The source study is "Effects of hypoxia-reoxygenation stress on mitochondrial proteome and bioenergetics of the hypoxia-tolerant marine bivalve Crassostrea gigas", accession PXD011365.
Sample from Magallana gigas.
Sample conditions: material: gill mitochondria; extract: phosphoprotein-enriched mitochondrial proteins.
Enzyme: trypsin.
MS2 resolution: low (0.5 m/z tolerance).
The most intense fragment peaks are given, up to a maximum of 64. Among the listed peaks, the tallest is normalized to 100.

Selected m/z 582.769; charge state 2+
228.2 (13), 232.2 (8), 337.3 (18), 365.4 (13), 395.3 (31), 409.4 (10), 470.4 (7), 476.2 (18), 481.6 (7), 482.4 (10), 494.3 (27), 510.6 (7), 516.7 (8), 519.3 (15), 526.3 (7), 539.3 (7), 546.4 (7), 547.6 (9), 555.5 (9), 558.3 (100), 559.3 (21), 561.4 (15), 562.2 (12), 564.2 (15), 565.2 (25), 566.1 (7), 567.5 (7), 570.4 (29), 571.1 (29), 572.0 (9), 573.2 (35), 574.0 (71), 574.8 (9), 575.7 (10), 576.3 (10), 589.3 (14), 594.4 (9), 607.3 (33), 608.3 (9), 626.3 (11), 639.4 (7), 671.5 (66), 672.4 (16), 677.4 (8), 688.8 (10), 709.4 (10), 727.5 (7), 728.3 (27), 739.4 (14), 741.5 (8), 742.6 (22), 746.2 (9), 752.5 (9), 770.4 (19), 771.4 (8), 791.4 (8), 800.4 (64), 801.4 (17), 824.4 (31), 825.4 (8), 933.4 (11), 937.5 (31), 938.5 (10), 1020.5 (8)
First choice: SGGYEIYYGR
Probability: 0.99
Chemical formula: C53H73N13O17; Monoisotopic mass: 1163.5247 Da; Share of listed intensity explained: 51%; Bonds covered: 8 of 9; Precursor neutral mass: 1163.523 Da
Ions assigned:
228.2 13 ?
232.2 8 y2
337.3 18 a4
365.4 13 ?
395.3 31 y3
409.4 10 ?
470.4 7 ?
476.2 18 b5-H2O
481.6 7 ?
482.4 10 y7++
494.3 27 b5
510.6 7 ?
516.7 8 ?
519.3 15 ?
526.3 7 ?
539.3 7 y9++
546.4 7 ?
547.6 9 ?
555.5 9 ?
558.3 100 y4
559.3 21 y4 iso1
561.4 15 ?
562.2 12 ?
564.2 15 ?
565.2 25 ?
566.1 7 ?
567.5 7 ?
570.4 29 ?
571.1 29 ?
572.0 9 ?
573.2 35 ?
574.0 71 prec-H2O++
574.8 9 ?
575.7 10 ?
576.3 10 ?
589.3 14 b6-H2O
594.4 9 ?
607.3 33 b6
608.3 9 b6 iso1
626.3 11 ?
639.4 7 ?
671.5 66 y5
672.4 16 y5 iso1
677.4 8 ?
688.8 10 ?
709.4 10 ?
727.5 7 ?
728.3 27 ?
739.4 14 ?
741.5 8 ?
742.6 22 ?
746.2 9 ?
752.5 9 b7-H2O
770.4 19 b7
771.4 8 b7 iso1
791.4 8 ?
800.4 64 y6
801.4 17 y6 iso1
824.4 31 ?
825.4 8 ?
933.4 11 b8
937.5 31 ?
938.5 10 ?
1020.5 8 y8